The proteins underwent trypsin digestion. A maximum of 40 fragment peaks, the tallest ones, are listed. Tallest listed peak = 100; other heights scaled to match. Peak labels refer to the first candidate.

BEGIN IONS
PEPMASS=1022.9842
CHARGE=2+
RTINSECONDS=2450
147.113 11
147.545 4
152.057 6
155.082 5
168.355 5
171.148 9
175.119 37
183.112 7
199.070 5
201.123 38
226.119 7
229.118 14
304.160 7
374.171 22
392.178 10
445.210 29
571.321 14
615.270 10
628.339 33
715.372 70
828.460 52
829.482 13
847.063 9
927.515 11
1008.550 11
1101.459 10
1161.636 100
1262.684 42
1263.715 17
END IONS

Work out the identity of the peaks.
175.119: y1+ +R, 304.160: y2+ +E, 571.321: y5+ +PAV, 628.339: y6+ +G, 715.372: y7+ +S, 828.460: y8+ +L, 927.515: y9+ +V, 1161.636: y11+ +HP, 1262.684: y12+ +T, 229.118: b2+ +EV, 392.178: b3+ +Y, 374.171: b3-H2O+, 445.210: b4-H2O+, 201.123: a2+, 155.082: internal-GP, 226.119: internal-GPA

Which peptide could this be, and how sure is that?
EVYAC[Carbamidomethyl]C[Carbamidomethyl]THPVLSGPAVER
Conf.: confident, 98%

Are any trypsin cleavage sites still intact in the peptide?
Missed cleavages: none.

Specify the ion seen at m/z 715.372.
m/z 715.372 corresponds to y7+, i.e. the last 7 residues (SGPAVER), charge 1+.

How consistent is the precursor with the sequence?
Compared with the calculated m/z (1022.9826), the error amounts to +1.6 ppm.